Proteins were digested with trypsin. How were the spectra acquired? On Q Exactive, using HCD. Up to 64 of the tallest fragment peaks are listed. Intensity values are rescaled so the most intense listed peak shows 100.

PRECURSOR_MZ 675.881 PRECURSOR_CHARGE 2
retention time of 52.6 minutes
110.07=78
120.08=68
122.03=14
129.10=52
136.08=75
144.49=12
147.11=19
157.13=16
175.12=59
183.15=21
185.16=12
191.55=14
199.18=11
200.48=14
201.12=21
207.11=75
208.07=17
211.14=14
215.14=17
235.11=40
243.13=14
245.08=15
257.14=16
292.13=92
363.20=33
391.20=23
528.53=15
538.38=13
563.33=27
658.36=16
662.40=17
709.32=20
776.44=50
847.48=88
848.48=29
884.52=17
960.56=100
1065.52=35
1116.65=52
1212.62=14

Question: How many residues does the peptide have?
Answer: Its length is 12 residues.

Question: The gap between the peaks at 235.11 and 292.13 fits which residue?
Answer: It works out to 57.02, which fits glycine (G) (residue mass 57.02).

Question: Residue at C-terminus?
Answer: Arginine (R).

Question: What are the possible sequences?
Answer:
1) AYGVLANVFIQR: 99%

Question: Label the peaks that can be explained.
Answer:
175.12	y(1)
563.33	y(4)
662.40	y(5)
776.44	y(6)
847.48	y(7)
960.56	y(8)
1116.65	y(10)
235.11	b(2)
292.13	b(3)
391.20	b(4)
207.11	a(2)
363.20	a(4)
120.08	immonium F
136.08	immonium Y

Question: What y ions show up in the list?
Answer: y1, y4, y5, y6, y7, y8 and y10.

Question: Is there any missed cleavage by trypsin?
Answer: Missed sites: 0.

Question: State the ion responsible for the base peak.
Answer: m/z 960.56 corresponds to y(8), i.e. the last 8 residues (LANVFIQR), charge 1+.

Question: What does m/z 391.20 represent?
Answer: The signal at m/z 391.20 is annotated b(4): the first 4 residues (AYGV), charge 1+.